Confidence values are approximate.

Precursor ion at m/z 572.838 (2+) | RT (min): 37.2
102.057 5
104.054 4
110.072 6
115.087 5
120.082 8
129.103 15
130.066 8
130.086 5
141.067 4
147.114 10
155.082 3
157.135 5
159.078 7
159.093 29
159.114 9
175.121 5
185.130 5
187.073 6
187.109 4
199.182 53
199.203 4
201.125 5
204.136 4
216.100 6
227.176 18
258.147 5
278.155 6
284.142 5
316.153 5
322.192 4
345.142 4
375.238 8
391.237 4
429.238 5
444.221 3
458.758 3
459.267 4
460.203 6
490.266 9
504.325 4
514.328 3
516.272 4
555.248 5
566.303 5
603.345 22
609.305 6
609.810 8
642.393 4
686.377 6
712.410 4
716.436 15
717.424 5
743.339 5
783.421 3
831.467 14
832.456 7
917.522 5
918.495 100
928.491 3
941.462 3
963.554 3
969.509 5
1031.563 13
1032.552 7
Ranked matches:
1) LLSDILDISR, 50%
2) LLSDILDLSR, 50%
The sequence fits with Ile and with Leu.
Interpreted peaks for the leading candidate: 175.121 (y1), 375.238 (y3), 490.266 (y4), 603.345 (y5), 716.436 (y6), 831.467 (y7), 918.495 (y8), 227.176 (b2), 429.238 (b4), 199.182 (a2), 201.125 (internal-LS), 316.153 (internal-LSD)

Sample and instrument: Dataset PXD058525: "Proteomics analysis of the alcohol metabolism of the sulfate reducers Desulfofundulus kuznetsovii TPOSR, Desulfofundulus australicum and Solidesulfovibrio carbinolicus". Sample conditions: material: cells; genotype: wild type; treatment: electron donor: methanol; dose: 20 mM; medium: sulfate basal medium with cobalt and vitamin B12; time: mid-exponential phase. enzyme=trypsin. MS2 spectra: HCD, acquired on Orbitrap Exploris 480.